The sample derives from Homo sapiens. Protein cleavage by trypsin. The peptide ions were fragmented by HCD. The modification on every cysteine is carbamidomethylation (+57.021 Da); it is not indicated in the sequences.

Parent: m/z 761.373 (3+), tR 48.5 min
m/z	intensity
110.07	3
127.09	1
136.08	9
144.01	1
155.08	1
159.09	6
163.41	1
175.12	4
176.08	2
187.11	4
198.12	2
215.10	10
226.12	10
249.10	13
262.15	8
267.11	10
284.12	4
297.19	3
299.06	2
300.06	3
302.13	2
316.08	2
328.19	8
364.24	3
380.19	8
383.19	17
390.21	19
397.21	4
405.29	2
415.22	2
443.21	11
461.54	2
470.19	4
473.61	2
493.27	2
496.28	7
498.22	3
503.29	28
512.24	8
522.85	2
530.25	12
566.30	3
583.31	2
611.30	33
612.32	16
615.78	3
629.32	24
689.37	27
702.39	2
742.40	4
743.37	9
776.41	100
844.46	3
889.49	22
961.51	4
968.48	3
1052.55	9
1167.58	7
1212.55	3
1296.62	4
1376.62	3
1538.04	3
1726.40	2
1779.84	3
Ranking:
- EHIIHMPQEDYISWLQSR [99%]
Modified residues: none
Formula: C102H152N28O30S
Bond coverage: 13 of 17
Species: Homo sapiens
Neutral mass: 2281.097 Da
Ions assigned: 175.12 = y1, 262.15 = y2, 390.21 = y3, 503.29 = y4, 689.37 = y5, 776.41 = y6, 889.49 = y7, 1052.55 = y8, 1167.58 = y9, 1296.62 = y10, 267.11 = b2, 380.19 = b3, 493.27 = b4, 615.78 = b10(2+), 249.10 = b2-H2O, 743.37 = b6-H2O, 968.48 = b8-H2O, 1212.55 = b10-H2O, 198.12 = int PQ-CO, 226.12 = int PQ, 364.24 = int HII, 470.19 = int PQED, 110.07 = imm H, 136.08 = imm Y, 159.09 = imm W